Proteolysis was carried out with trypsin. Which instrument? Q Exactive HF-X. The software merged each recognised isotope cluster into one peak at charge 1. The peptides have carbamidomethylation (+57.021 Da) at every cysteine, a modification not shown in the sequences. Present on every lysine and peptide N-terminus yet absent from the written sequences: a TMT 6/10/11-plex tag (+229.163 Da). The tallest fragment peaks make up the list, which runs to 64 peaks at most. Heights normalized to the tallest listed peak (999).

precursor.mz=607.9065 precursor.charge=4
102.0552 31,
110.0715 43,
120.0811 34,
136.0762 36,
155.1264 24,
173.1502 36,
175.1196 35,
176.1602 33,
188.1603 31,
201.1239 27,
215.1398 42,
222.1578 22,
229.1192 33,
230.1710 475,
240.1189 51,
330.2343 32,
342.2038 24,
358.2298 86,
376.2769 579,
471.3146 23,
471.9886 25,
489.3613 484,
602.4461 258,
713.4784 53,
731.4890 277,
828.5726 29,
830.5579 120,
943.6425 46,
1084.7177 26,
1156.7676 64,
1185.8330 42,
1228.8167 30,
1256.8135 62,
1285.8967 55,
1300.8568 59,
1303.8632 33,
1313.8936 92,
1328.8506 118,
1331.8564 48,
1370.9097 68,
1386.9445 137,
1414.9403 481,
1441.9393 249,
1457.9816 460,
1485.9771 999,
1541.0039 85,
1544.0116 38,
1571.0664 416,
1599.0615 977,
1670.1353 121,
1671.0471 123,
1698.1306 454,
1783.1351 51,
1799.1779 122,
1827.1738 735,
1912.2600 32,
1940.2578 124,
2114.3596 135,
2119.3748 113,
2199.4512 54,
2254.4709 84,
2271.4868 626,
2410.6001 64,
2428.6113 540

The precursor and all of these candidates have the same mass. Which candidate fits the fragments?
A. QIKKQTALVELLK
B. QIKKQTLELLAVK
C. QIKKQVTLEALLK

The answer is QIKKQTALVELLK, option A. Matched fragment ions of the b and y series: 17 for A, 8 for B and 10 for C.

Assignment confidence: 0.99
Ion assignments: imm(E) (102.0552), internal VE-CO (201.1239), internal VE (229.1192), whole tag (230.1710), a1 (330.2343), internal LVE (342.2038), b1 (358.2298), y1 (376.2769), b2 (471.3146), y2 (489.3613), y3 (602.4461), y4-H2O (713.4784), y4 (731.4890), b3 (828.5726), y5 (830.5579), y6 (943.6425), b4 (1185.8330), a5 (1285.8967), b5 (1313.8936), a6 (1386.9445), b6 (1414.9403), a7 (1457.9816), b7 (1485.9771), a8 (1571.0664), b8 (1599.0615), a9 (1670.1353), b9 (1698.1306), a10 (1799.1779), b10 (1827.1738), a11 (1912.2600), b11 (1940.2578), prec (2428.6113)